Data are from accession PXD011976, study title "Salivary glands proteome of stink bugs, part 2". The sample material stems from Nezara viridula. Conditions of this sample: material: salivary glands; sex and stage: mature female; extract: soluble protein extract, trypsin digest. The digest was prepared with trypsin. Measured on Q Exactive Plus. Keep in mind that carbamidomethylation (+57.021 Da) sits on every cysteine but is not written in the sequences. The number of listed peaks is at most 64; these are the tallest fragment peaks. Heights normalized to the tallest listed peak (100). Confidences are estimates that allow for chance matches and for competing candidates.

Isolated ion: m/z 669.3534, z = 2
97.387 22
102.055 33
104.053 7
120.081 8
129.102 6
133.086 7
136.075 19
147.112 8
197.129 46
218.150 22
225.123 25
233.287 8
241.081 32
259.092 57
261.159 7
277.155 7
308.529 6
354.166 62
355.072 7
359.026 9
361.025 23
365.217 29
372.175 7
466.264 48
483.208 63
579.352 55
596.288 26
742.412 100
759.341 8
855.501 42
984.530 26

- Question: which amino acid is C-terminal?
  Lysine, i.e. K.

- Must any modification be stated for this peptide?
  Yes, as follows: cyclisation to pyroglutamate on the N-terminus.

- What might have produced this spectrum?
  [-17.0265]-QIEELYLTFAK, 99%

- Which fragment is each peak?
  102.055: imm. E | 120.081: imm. F | 129.102: y1-H2O | 136.075: imm. Y | 147.112: y1 | 197.129: a2 | 218.150: y2 | 225.123: b2 | 241.081: int(EE-H2O) | 259.092: int(EE) | 277.155: int(LY) | 354.166: b3 | 365.217: y3 | 372.175: int(IEE) | 466.264: y4 | 483.208: b4 | 579.352: y5 | 596.288: b5 | 742.412: y6 | 855.501: y7 | 984.530: y8

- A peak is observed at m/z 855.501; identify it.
  The peak at m/z 855.501 belongs to y7, i.e. the last 7 residues (LYLTFAK), charge 1+.

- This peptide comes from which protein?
  Spectrin alpha chain (NEZAVI_LOCUS11186, A0A9P0HHY6), residues 2035 to 2045.